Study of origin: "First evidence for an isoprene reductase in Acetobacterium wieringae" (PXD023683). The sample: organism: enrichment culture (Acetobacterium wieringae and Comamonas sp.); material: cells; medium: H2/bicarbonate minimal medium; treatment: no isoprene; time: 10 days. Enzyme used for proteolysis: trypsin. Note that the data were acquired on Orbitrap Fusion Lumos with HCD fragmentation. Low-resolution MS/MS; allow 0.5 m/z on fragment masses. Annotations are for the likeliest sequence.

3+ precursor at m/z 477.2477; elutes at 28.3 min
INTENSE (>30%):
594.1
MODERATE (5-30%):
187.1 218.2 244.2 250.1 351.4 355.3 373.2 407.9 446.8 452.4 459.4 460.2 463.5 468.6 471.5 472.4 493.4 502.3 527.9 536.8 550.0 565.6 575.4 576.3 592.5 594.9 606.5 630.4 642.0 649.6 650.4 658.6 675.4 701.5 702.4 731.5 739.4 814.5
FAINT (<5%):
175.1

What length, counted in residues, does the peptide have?
The peptide has 14 residues.

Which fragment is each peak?
  175.1 y1
  373.2 y3
  187.1 y3^2
  502.3 y4
  630.4 y5
  701.5 y6
  351.4 y6^2
  814.5 y7
  407.9 y7^2
  472.4 y8^2
  536.8 y9^2
  565.6 y10^2
  594.1 y11^2
  658.6 y12^2
  244.2 b3
  355.3 y3-H2O
  463.5 y8-H2O^2
  527.9 y9-H2O^2
  649.6 y12-H2O^2
  471.5 precursor-H2O^3
  702.4 y6 13C

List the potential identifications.
GGEGGEELAKEVVR [confident]

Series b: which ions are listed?
b3.

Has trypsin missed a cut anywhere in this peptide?
Missed cleavage count: 1; located after K10.

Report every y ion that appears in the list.
y1, y3, y4, y5, y6, y7, y8, y9, y10, y11 and y12.

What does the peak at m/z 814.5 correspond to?
Peak at m/z 814.5, assigned y7: the last 7 residues (LAKEVVR), charge 1+.